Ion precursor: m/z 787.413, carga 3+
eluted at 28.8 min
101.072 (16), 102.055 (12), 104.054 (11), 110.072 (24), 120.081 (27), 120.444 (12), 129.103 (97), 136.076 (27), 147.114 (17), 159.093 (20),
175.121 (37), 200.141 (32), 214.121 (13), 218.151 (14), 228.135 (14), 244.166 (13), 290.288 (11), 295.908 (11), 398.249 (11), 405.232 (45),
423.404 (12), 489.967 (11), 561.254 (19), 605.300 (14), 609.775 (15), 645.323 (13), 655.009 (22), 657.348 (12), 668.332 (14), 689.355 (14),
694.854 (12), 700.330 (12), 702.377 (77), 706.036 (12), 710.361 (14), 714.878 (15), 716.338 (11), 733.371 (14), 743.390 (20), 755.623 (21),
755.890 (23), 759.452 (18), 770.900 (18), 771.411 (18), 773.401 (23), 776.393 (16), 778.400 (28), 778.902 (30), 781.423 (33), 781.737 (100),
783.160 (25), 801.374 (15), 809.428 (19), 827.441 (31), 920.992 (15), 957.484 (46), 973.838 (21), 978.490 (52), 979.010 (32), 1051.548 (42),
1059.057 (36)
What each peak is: y1 175.12; y3 405.23; y7 733.37; y13++ 702.38; y15++ 809.43; b2 228.14; b6 743.39; b8 957.48; b11++ 657.35; b12++ 714.88; b17++ 920.99; b18++ 978.49; y7-NH3 716.34; a2 200.14; p-H2O+++ 781.42; p-NH3+++ 781.74; internal AAA 214.12; M immonium 104.05; F immonium 120.08
Leading candidate: NIPFRDVDISRDAKAAADMVR
P(correct): 0.90
Lower-ranked matches: none found
Formula: C100H166N32O32S; Theoretical neutral mass: 2359.2067 Da; Taxon: Acididesulfobacillus acetoxydans

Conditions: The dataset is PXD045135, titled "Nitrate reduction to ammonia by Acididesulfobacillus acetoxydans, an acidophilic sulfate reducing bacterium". In terms of species, the sample is from Acididesulfobacillus acetoxydans. Recorded for this sample: strain: DSM 29876; material: cells; medium: anoxic basal medium with glycerol and yeast extract; time: mid-exponential phase; treatment: sulfate as electron acceptor (20 mM sulfate). Proteins were digested with trypsin. Mass spectrometer: Orbitrap Exploris 480. Fragmentation method: HCD.